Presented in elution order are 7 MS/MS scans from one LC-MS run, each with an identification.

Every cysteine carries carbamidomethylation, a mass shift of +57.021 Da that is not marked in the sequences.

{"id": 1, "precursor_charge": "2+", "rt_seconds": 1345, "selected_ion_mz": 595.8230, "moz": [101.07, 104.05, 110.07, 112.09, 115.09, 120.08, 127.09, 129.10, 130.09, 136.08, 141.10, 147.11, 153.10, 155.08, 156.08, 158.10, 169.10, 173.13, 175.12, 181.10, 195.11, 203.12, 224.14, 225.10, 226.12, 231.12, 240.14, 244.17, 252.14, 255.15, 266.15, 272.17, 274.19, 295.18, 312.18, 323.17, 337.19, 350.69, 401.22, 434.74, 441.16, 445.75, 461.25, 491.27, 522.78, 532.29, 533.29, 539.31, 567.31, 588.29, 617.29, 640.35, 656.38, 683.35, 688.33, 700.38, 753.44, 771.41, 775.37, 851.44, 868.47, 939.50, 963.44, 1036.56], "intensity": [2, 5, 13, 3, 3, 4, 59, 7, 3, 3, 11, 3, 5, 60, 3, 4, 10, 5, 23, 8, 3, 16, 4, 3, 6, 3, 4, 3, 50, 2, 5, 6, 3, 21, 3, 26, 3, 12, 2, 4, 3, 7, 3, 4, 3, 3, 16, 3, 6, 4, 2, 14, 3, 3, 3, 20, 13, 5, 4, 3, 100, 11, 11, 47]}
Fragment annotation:
- y1, 175.12
- y5, 461.25
- y6, 532.29
- y8, 700.38
- y8(2+), 350.69
- y9, 771.41
- y10, 868.47
- y10(2+), 434.74
- y11, 939.50
- y12, 1036.56
- y13(2+), 567.31
- b2, 155.08
- b3, 252.14
- b4, 323.17
- b6, 491.27
- y8-NH3, 683.35
- y10-NH3, 851.44
- a2, 127.09
- a3, 224.14
- a4, 295.18
- internal-PA-CO, 141.10
- internal-PA, 169.10
- internal-PP, 195.11
- internal-APA, 240.14
- internal-PPA, 266.15
- internal-PAPA, 337.19
- imm(R-NH3), 112.09
Hits:
1) GPPAPAPAASGAAR (99%)
Taxon: Homo sapiens

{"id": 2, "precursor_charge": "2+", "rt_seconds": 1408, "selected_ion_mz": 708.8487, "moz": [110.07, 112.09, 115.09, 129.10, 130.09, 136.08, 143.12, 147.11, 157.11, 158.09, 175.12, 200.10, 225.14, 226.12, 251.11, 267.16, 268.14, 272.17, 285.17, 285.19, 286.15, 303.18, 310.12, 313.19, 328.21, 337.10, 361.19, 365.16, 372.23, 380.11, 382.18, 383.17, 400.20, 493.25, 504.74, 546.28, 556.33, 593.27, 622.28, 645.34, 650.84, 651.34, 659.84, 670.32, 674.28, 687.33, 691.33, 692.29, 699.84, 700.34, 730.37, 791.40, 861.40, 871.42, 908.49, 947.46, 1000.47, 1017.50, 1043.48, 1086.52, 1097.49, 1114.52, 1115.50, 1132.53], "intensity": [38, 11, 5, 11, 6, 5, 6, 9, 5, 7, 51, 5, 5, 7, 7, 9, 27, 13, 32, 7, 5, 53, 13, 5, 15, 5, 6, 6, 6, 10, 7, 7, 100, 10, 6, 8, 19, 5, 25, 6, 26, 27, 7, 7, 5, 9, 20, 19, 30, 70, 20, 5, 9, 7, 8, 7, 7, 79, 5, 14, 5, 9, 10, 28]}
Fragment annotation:
- y1, 175.12
- y4, 546.28
- y6, 730.37
- y7, 861.40
- y9, 1017.50
- y10, 1132.53
- b2, 285.17
- b3, 400.20
- b6, 687.33
- b8, 871.42
- b9(2+), 504.74
- y1-H2O, 157.11
- y1-NH3, 158.09
- y9-NH3, 1000.47
- y10-H2O, 1114.52
- y10-NH3, 1115.50
- b2-H2O, 267.16
- b2-NH3, 268.14
- b3-H2O, 382.18
- b3-NH3, 383.17
- precursor-H2O(2+), 699.84
- precursor-NH3(2+), 700.34
- imm(H), 110.07
- imm(R-NH3), 112.09
Hits:
1) QRN(+0.98)GVMPSHFSR (99%)
Taxon: Homo sapiens

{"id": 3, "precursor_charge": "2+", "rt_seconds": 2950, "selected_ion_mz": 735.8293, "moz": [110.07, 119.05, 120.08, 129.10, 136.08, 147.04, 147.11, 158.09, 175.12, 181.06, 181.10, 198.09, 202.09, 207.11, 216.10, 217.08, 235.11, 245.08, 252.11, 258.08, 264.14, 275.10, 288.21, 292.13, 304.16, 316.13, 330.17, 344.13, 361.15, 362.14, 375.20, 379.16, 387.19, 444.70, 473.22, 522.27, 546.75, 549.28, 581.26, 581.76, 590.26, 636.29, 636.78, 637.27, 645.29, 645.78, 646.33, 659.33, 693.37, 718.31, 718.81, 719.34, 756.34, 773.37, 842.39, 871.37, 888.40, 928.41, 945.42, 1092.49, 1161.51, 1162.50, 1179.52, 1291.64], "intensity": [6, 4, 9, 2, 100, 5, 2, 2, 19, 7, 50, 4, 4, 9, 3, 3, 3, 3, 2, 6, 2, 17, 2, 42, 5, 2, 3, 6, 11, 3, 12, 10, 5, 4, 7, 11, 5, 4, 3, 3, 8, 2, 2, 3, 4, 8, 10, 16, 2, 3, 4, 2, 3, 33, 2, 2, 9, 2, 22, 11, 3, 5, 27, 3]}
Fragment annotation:
- y1, 175.12
- y2, 304.16
- y3, 375.20
- y4, 522.27
- y5, 659.33
- y6, 773.37
- y6(2+), 387.19
- y7, 888.40
- y7(2+), 444.70
- y8, 945.42
- y8(2+), 473.22
- y9, 1092.49
- y9(2+), 546.75
- y10, 1179.52
- y10(2+), 590.26
- b2, 292.13
- b3, 379.16
- y1-NH3, 158.09
- y6-NH3, 756.34
- y7-NH3, 871.37
- y10-H2O, 1161.51
- y10-NH3, 1162.50
- y10-H2O(2+), 581.26
- y10-NH3(2+), 581.76
- y11-H2O(2+), 645.29
- y11-NH3(2+), 645.78
- b2-NH3, 275.10
- b3-H2O, 361.15
- a2, 264.14
- internal-QS-H2O, 198.09
- internal-SF-CO, 207.11
- internal-QS, 216.10
- internal-SF, 235.11
- internal-NH, 252.11
- imm(H), 110.07
- imm(F), 120.08
- imm(Y), 136.08
Hits:
1) YQSFGN(+0.98)NHFAER (99%)
Taxon: Homo sapiens

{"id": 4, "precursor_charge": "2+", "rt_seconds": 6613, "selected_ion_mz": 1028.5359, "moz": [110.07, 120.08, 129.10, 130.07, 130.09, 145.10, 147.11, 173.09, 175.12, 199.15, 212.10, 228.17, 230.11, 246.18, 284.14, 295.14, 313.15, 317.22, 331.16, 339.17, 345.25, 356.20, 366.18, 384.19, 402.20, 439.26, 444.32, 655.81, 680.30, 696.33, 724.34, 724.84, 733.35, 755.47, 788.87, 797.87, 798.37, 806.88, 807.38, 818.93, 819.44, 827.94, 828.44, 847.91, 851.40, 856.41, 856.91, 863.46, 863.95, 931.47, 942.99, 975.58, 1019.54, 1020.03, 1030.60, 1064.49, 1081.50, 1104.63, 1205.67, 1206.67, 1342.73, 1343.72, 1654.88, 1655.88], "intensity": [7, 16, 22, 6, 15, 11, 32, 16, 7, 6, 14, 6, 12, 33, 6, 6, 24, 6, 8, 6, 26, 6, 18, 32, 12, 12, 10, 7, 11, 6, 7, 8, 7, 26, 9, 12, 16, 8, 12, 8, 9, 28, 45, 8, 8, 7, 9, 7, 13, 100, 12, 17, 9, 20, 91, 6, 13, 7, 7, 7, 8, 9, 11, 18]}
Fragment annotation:
- y1, 147.11
- y2, 246.18
- y3, 345.25
- y4, 444.32
- y8, 975.58
- y9, 1104.63
- y10, 1205.67
- y11, 1342.73
- y15, 1654.88
- y15(2+), 827.94
- y16(2+), 863.46
- b2, 173.09
- b3, 230.11
- b4, 331.16
- b5, 402.20
- b10, 851.40
- b12, 1081.50
- b15(2+), 733.35
- b16(2+), 806.88
- b17(2+), 856.41
- y1-H2O, 129.10
- y1-NH3, 130.09
- y2-H2O, 228.17
- y15-H2O(2+), 818.93
- y15-NH3(2+), 819.44
- b3-H2O, 212.10
- b4-H2O, 313.15
- b5-H2O, 384.19
- b9-H2O, 696.33
- b15-H2O(2+), 724.34
- b16-H2O(2+), 797.87
- a2, 145.10
- precursor-H2O(2+), 1019.54
- precursor-NH3(2+), 1020.03
- internal-VV, 199.15
- internal-PW, 284.14
- imm(H), 110.07
- imm(F), 120.08
- b15-H2O(2+)+i, 724.84
- b16-H2O(2+)+i, 798.37
- b16(2+)+i, 807.38
- y15(2+)+i, 828.44
- b17(2+)+i, 856.91
- y10+i, 1206.67
- y11+i, 1343.72
- y15+i, 1655.88
Hits:
1) TAGTAPSGAHTEPWTFVVVK (99%)
Taxon: Homo sapiens

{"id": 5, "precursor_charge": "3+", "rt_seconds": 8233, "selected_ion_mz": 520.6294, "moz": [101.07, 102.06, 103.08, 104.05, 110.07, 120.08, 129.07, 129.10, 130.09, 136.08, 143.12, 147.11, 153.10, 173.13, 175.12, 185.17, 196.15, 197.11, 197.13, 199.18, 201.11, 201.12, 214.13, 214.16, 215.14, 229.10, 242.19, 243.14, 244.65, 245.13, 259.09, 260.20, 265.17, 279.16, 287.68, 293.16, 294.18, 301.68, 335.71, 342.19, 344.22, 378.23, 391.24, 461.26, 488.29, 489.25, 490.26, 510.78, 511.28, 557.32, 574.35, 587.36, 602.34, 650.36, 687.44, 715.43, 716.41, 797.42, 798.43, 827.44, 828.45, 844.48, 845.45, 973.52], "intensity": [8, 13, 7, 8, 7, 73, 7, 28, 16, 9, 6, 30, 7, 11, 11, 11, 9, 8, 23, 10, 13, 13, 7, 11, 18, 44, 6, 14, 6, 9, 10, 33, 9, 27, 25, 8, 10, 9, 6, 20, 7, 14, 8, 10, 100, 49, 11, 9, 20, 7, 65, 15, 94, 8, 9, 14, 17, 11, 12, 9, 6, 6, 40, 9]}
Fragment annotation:
- y1, 147.11
- y2, 260.20
- y3, 391.24
- y4, 488.29
- y4(2+), 244.65
- y5, 587.36
- y5(2+), 294.18
- y7, 845.45
- b2, 214.13
- b4(2+), 245.13
- b5, 602.34
- b5(2+), 301.68
- b6, 715.43
- b7, 844.48
- b8, 973.52
- y1-H2O, 129.10
- y1-NH3, 130.09
- y2-H2O, 242.19
- b2-NH3, 197.11
- b5-NH3(2+), 293.16
- b7-NH3, 827.44
- a5, 574.35
- internal-VP, 197.13
- internal-PM-CO, 201.11
- internal-IE-CO, 215.14
- internal-PM, 229.10
- internal-IE, 243.14
- internal-EE, 259.09
- internal-PMI, 342.19
- imm(Q), 101.07
- imm(E), 102.06
- imm(M), 104.05
- imm(F), 120.08
Hits:
1) GRFQLIEEVPMIK (99%)
Taxon: Homo sapiens

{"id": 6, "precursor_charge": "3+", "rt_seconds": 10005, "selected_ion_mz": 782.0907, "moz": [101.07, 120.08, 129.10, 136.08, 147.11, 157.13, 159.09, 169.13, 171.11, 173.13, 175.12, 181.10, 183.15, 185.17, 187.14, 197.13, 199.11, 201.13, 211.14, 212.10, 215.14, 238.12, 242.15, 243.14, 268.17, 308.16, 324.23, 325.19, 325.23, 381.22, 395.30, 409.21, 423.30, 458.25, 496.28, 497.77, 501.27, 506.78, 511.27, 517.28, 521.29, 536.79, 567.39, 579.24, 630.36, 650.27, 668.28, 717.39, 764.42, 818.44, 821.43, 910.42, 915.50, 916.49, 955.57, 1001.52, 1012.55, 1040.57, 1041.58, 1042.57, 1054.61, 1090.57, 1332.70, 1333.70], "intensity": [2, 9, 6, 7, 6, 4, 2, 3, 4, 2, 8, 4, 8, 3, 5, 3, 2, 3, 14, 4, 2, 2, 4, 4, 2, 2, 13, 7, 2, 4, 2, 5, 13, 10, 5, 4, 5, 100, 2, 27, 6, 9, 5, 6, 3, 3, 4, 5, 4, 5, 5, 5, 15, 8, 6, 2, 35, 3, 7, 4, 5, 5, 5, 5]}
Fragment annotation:
- y1, 175.12
- y5, 517.28
- y6, 630.36
- y7, 717.39
- y8, 818.44
- y9, 915.50
- y9(2+), 458.25
- y10, 1012.55
- y10(2+), 506.78
- b2, 211.14
- b3, 324.23
- b4, 423.30
- b7, 764.42
- b11, 1090.57
- b13, 1332.70
- y10-H2O(2+), 497.77
- b10-H2O, 1001.52
- a2, 183.15
- a4, 395.30
- internal-VP-CO, 169.13
- internal-PT-CO, 171.11
- internal-SI-CO, 173.13
- internal-PT-H2O, 181.10
- internal-VP, 197.13
- internal-PT, 199.11
- internal-SI, 201.13
- internal-LE-CO, 215.14
- internal-LE, 243.14
- internal-PPTSI, 496.28
- b13+i, 1333.70
Hits:
1) PLLVPDEGPTALEPPTSIPSASR (99%)
Taxon: Homo sapiens

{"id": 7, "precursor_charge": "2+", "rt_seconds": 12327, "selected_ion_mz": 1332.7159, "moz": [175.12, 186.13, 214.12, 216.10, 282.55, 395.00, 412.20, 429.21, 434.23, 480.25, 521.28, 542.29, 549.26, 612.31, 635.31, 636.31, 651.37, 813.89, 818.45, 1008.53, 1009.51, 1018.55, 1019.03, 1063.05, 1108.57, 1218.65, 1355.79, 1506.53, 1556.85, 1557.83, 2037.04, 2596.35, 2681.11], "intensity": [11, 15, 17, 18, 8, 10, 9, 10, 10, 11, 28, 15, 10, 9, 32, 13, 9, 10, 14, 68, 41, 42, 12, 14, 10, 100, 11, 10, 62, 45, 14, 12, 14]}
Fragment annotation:
- y1, 175.12
- y4, 434.23
- y5, 521.28
- y6, 635.31
- y9, 1008.53
- y11, 1218.65
- y14, 1556.85
- y19(2+), 1018.55
- b2, 214.12
- b4, 429.21
- b5, 542.29
- b11, 1108.57
- b6-NH3, 612.31
- a2, 186.13
- internal-SQ, 216.10
- internal-PDGPL, 480.25
Hits:
1) NVSQLSPDGPLPQLPLPYINSSATR (90%)
Taxon: Homo sapiens

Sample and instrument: Source species: Homo sapiens. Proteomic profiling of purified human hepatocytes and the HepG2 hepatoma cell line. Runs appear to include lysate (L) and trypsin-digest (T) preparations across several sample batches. Sample details: method: Q Exactive, LC-MS/MS. Protein cleavage by trypsin. Note that fragmentation was by HCD.